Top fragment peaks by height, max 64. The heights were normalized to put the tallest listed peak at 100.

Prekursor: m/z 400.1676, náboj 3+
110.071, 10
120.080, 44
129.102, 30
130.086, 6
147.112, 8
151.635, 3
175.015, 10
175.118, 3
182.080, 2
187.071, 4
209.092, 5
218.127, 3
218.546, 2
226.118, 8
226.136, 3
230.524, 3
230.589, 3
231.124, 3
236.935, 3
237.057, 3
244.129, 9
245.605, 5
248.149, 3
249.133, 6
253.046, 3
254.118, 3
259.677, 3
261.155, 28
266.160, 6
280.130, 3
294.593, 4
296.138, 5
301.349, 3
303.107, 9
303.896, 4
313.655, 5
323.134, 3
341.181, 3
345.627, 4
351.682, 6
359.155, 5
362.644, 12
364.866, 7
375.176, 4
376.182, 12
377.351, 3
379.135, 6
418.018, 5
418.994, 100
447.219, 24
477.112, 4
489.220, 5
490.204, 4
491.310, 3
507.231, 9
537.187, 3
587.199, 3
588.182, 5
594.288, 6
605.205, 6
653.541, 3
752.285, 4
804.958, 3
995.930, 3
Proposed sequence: KHS[Phospho]GDFADNK
Certainty: 99%
Error: -0.5 ppm; Backbone bonds with an ion: 6 of 9; Observed mass: 1197.481 Da; Order taken from the database: K1-H2, S3-D5
Interpreted peaks:
imm. H: 110.07
imm. F: 120.08
y1-H2O: 129.10
y1-NH3: 130.09
y1: 147.11
int(AD): 187.07
y2-NH3: 244.13
b2-H2O: 248.15
b2-NH3: 249.13
b5-H3PO4++: 254.12
y2: 261.16
b2: 266.16
b5-NH3++: 294.59
b5++: 303.11
y3-NH3: 359.16
y3: 376.18
y4: 447.22
int(HS[Phospho]GD): 477.11
b5-H3PO4: 507.23
b5-H2O: 587.20
b5-NH3: 588.18
y5: 594.29
b5: 605.21

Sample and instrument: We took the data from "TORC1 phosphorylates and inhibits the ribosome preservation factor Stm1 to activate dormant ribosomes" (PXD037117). Organisms in this study: Saccharomyces cerevisiae and Homo sapiens. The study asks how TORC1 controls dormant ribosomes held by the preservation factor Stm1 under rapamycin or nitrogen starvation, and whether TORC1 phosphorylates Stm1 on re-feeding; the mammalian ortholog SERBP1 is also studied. Sample details: extract: phosphopeptides (Fe(III)-IMAC enrichment). Spectrometer: Orbitrap Fusion Lumos.